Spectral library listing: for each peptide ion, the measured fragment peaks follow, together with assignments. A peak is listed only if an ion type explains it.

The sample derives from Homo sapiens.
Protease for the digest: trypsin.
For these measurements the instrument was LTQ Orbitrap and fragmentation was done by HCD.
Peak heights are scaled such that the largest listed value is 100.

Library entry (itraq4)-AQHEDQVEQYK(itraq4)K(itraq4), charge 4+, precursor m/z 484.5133
MZ 110.071 INT 54 <immonium H>
MZ 145.108 INT 39 <whole tag>
MZ 241.136 INT 17 <b(3)(2+)>
MZ 291.215 INT 100 <y(1)>
MZ 305.657 INT 20 <b(4)(2+)>
MZ 344.206 INT 24 <b(2)>
MZ 354.165 INT 10 <b(5)-H2O(2+)>
MZ 363.170 INT 43 <b(5)(2+)>
MZ 363.742 INT 24 <y(3)(2+)>
MZ 419.259 INT 41 <y(4)-NH3(2+)>
MZ 427.198 INT 19 <b(6)(2+)>
MZ 427.771 INT 11 <y(4)(2+)>
MZ 453.269 INT 35 <a(3)>
MZ 481.265 INT 27 <b(3)>
MZ 492.292 INT 41 <y(5)(2+)>
MZ 541.825 INT 20 <y(6)(2+)>
MZ 563.412 INT 14 <y(2)>
MZ 597.344 INT 34 <y(7)-NH3(2+)>
MZ 597.844 INT 35 <y(7)-NH3(2+) iso1>
MZ 663.369 INT 11 <y(8)(2+)>
MZ 663.870 INT 12 <y(8)(2+) iso1>
MZ 725.331 INT 15 <b(5)>
Probability correct: 0.99